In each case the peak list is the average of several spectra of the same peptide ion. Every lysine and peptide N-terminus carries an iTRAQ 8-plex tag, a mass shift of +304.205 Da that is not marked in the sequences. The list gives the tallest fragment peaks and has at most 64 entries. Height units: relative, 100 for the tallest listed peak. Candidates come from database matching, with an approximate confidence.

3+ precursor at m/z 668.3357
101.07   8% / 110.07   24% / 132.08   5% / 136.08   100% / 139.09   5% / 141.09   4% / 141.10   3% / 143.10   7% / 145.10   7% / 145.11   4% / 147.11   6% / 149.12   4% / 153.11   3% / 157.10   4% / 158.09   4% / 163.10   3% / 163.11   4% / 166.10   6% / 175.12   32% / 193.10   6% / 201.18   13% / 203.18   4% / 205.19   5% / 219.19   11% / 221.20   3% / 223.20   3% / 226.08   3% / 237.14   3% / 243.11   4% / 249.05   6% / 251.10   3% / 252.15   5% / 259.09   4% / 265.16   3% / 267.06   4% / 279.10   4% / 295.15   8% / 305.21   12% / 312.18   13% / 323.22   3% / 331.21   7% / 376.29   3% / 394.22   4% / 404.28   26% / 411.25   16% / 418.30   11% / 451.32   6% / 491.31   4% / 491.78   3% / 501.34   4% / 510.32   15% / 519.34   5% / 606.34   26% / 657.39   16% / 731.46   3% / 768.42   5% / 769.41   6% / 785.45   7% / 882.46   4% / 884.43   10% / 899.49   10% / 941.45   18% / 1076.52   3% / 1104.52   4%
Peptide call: VSDYDGYNQFVVHR, probability 99%
Molecular formula: C83[13C]7H131N24[15N]O27 | Share of listed intensity explained: 69% | Backbone bonds with an ion: 13 of 13 | Order not shown by the fragments: none
Assignments: 101.07 immonium Q, 110.07 immonium H, 136.08 immonium Y, 158.09 y1-NH3, 175.12 y1, 237.14 internal VH, 243.11 internal NQ, 251.10 internal DY-CO, 279.10 internal DY, 295.15 y2-NH3, 305.21 intact tag, 312.18 y2, 376.29 a1, 394.22 y3-NH3, 404.28 b1, 411.25 y3, 491.31 b2, 510.32 y4, 606.34 b3, 657.39 y5, 768.42 y6-NH3, 769.41 b4, 785.45 y6, 882.46 y7-NH3, 884.43 b5, 899.49 y7, 941.45 b6, 1076.52 a7, 1104.52 b7

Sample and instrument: In terms of species, the sample is from Escherichia coli. Fragmented using HCD.